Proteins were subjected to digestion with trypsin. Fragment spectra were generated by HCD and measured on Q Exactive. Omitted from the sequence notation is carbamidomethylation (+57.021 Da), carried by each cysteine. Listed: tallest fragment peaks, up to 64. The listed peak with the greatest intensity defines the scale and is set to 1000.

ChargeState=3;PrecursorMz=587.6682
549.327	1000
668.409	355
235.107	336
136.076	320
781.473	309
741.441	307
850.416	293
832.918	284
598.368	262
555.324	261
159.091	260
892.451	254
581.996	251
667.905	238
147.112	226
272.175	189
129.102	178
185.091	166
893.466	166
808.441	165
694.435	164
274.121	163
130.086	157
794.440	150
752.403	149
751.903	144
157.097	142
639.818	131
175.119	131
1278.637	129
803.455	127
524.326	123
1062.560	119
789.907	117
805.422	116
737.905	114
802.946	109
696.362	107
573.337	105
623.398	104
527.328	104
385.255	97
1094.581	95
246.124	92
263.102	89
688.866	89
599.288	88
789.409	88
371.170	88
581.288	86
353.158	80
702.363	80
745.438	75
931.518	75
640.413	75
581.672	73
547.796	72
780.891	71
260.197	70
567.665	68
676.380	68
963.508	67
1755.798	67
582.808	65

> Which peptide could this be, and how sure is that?
DFFRGLNISAVRLPR
Confidence: 99%

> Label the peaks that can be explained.
175.12: y1, 235.11: a2, 263.10: b2, 272.18: y2, 385.26: y3, 524.33: y4-NH3, 549.33: y14+++, 581.67: p-H2O+++, 582.00: p-NH3+++, 598.37: y11++, 623.40: y5-NH3, 640.41: y5, 667.91: y12-NH3++, 668.41: y12-NH3++ isotope, 688.87: b12++, 694.44: y6-NH3, 741.44: y13-NH3++, 781.47: y7-NH3, 850.42: b7, 963.51: b8